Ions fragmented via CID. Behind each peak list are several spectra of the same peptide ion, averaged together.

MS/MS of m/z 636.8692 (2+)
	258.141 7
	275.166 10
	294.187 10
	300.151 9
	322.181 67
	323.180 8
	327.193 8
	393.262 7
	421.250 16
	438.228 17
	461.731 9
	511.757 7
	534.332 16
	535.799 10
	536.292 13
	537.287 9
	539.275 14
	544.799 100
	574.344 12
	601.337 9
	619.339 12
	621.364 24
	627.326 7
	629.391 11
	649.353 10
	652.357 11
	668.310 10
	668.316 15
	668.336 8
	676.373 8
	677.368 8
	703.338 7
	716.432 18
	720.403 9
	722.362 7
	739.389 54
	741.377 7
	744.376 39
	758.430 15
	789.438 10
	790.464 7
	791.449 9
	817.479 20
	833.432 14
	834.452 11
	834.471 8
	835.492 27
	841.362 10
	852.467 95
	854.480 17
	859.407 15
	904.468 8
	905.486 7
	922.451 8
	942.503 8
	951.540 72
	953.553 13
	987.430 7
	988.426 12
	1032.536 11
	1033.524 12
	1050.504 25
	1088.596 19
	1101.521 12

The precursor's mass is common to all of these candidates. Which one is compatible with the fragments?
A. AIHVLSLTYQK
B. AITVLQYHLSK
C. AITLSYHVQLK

Candidate A, AIHVLSLTYQK.

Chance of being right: 99%
Ions assigned:
m/z 275.166: y2
m/z 438.228: y3
m/z 539.275: y4
m/z 652.357: y5
m/z 739.389: y6
m/z 852.467: y7
m/z 951.540: y8
m/z 1088.596: y9
m/z 544.799: y9++
m/z 601.337: y10++
m/z 322.181: b3
m/z 421.250: b4
m/z 534.332: b5
m/z 621.364: b6
m/z 835.492: b8
m/z 258.141: y2-NH3
m/z 722.362: y6-NH3
m/z 834.452: y7-H2O
m/z 535.799: y9-H2O++
m/z 536.292: y9-NH3++
m/z 716.432: b7-H2O
m/z 817.479: b8-H2O
m/z 294.187: a3
m/z 323.180: b3 iso1